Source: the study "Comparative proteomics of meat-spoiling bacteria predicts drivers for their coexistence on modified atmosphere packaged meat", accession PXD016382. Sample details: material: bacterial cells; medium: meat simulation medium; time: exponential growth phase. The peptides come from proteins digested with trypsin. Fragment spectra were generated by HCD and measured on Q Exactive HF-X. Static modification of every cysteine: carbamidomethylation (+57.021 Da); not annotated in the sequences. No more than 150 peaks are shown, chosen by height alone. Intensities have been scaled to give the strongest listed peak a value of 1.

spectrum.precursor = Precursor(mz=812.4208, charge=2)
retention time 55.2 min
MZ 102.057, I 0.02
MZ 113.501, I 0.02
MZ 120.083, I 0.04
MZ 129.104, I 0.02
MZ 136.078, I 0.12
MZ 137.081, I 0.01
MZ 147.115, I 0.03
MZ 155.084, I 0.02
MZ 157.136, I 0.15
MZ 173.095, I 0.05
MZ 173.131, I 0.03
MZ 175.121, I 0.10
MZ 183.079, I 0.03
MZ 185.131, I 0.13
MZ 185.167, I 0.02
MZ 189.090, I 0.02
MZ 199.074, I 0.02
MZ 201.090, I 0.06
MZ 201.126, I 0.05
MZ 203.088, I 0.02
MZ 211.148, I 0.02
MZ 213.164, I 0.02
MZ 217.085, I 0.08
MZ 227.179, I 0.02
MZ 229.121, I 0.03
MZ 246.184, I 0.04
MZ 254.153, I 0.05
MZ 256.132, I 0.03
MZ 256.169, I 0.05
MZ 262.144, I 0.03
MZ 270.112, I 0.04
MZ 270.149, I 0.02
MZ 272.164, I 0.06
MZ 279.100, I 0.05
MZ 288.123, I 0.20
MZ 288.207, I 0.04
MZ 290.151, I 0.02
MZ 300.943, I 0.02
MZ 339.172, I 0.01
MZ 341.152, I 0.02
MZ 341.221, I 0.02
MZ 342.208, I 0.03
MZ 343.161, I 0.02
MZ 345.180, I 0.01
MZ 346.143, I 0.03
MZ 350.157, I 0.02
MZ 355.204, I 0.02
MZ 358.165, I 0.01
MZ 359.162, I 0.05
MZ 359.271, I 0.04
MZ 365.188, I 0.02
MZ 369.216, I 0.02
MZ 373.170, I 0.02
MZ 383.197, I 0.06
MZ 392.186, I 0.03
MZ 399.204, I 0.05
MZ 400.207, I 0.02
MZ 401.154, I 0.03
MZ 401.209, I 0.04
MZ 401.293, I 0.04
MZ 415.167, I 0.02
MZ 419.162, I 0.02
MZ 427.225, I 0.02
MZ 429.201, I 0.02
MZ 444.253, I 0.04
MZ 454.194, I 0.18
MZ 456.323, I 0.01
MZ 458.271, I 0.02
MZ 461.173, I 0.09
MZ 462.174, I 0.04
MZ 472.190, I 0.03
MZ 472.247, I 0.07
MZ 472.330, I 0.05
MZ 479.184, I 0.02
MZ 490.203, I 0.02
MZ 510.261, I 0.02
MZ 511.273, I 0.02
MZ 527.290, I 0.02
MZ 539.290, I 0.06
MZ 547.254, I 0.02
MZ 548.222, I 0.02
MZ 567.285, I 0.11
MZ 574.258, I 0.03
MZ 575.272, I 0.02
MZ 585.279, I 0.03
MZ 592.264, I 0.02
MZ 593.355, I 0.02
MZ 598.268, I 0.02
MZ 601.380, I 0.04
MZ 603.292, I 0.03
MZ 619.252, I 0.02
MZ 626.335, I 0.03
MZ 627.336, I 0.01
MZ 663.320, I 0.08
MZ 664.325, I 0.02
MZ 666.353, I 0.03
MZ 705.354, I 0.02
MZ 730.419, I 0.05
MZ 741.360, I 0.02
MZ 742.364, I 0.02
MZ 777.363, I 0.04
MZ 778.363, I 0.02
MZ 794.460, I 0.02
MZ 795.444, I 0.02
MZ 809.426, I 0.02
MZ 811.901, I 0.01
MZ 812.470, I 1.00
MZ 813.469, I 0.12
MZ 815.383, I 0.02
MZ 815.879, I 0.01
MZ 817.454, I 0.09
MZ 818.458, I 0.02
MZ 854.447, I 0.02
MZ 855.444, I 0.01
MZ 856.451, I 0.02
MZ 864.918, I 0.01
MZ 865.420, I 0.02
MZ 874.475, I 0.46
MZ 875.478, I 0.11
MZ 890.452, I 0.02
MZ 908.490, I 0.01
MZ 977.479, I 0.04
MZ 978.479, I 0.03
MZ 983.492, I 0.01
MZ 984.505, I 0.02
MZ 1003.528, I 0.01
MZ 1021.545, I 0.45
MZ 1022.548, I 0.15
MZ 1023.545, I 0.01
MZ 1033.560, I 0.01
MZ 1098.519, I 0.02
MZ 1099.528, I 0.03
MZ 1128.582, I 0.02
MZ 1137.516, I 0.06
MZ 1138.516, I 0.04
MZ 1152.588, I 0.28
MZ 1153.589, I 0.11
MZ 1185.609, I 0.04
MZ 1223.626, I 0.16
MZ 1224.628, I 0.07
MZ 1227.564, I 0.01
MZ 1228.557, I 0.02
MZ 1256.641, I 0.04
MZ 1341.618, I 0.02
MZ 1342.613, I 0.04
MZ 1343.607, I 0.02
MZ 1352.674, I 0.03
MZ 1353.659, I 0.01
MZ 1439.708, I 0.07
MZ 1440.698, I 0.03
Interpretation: ALSEAMFGSEEALIR [99%]
Formula: C70H114N18O24S | Theoretical neutral mass: 1622.7974 Da | Precursor mass error: +18.2 ppm | Cleavages seen: 13 of 14 | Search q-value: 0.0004 | Neutral mass: 1622.827 Da | Residues the ladder does not order: A1-L2
Interpreted peaks:
874.475 → y8
1021.545 → y9
1152.588 → y10
288.123 → int(SEA)
1223.626 → y11
157.136 → a2
1022.548 → y9 iso1
185.131 → b2
875.478 → y8 iso1
1153.589 → y10 iso1
175.121 → y1
817.454 → y7
217.085 → int(SE)
1439.708 → y13
472.247 → b5
1224.628 → y11 iso1
383.197 → b4-H2O
272.164 → b3
201.126 → int(LS)
472.330 → y4
254.153 → b3-H2O
730.419 → y6
288.207 → y2
601.380 → y5
401.209 → b4
444.253 → a5
270.112 → int(SEA-H2O)
401.293 → y3
120.083 → immonium F
1352.674 → y12
173.131 → int(LS-CO)
585.279 → b6-H2O
1440.698 → y13 iso1
603.292 → b6
199.074 → int(SE-H2O)
818.458 → y7 iso1
511.273 → y9++
227.179 → int(LI)
203.088 → int(AM)
189.090 → int(SE-CO)
350.157 → int(AMF)
102.057 → immonium E
1023.545 → y9 iso2
1003.528 → y9-H2O
Likely interfering peptide: EAYDLLVSSINEDELDNIHDK, charge 3, m/z 811.40; its peaks: y1 147.115, b2 201.090, y2 262.144, y3 399.204, b4 479.184, y5 626.335, b6 705.354, y6 741.360, y7 854.447, y8 983.492, y9 1098.519, y10 1227.564, y11 1341.618